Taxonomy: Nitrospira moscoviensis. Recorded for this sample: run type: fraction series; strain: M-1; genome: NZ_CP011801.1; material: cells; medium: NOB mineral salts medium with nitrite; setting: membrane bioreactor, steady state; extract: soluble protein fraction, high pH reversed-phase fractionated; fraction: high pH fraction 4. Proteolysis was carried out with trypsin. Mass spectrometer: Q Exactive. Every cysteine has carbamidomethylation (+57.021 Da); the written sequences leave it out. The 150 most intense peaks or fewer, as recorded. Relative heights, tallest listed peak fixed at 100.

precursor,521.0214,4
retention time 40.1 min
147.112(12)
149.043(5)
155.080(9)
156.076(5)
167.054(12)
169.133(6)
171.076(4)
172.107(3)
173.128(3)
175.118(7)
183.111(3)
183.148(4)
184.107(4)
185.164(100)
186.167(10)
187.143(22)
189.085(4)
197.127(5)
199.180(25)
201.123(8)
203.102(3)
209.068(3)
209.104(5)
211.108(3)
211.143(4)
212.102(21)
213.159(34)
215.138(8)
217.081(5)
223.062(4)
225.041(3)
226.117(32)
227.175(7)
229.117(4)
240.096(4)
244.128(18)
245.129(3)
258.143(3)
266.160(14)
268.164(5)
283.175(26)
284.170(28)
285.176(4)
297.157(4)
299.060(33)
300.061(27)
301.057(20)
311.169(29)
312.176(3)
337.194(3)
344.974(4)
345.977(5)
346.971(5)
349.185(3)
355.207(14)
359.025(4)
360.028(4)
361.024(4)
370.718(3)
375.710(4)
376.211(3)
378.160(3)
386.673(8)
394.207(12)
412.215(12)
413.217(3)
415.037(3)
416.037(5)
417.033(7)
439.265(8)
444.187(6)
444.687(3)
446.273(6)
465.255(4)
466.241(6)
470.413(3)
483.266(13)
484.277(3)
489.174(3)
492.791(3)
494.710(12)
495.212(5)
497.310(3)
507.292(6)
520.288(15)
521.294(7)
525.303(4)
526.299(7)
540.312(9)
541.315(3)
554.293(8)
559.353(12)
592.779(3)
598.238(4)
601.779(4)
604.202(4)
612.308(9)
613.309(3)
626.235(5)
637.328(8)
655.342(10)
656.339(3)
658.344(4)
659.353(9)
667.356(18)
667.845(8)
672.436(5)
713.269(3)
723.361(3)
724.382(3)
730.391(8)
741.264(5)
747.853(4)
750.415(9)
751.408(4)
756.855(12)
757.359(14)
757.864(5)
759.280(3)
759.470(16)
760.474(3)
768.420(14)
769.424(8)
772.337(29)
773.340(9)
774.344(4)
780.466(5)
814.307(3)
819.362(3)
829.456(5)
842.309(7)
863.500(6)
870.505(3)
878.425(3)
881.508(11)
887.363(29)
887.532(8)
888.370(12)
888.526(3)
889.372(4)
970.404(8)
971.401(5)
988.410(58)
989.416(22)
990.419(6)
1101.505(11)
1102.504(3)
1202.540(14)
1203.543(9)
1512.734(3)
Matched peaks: 147.112: y1, 185.164: a2, 186.167: a2 13C, 212.102: internal PGG, 213.159: b2, 258.143: internal GVT, 266.160: y2-H2O, 283.175: internal KPG, 284.170: y2, 285.176: y2 13C, 311.169: internal PGGV, 312.176: internal PGGV 13C, 355.207: y3, 378.160: y6-NH3^2, 386.673: y6^2, 412.215: internal PGGVT, 413.217: internal PGGVT 13C, 444.187: y7^2, 444.687: y7^2 13C, 465.255: y4-H2O, 466.241: y4-NH3, 483.266: y4, 489.174: internal CEQA, 494.710: y8^2, 495.212: y8^2 13C, 525.303: internal PGGVTI, 601.779: y10^2, 612.308: y5, 613.309: y5 13C, 747.853: y14-H2O^2, 756.855: y14^2, 757.359: y14^2 13C, 757.864: y14^2 13C2, 772.337: y6, 773.340: y6 13C, 774.344: y6 13C2, 780.466: b8, 878.425: y16^2, 887.363: y7, 888.370: y7 13C, 889.372: y7 13C2, 970.404: y8-H2O, 971.401: y8-H2O 13C, 988.410: y8, 989.416: y8 13C, 990.419: y8 13C2, 1101.505: y9, 1102.504: y9 13C, 1202.540: y10, 1203.543: y10 13C
Best match: VLIDKPGGVTITDCEQAHK
Match probability: 99%
Calculated mass: 2080.0623 Da
Mass error: -2.8 ppm
Bond coverage: 14 of 18
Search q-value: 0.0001
Neutral mass: 2080.056 Da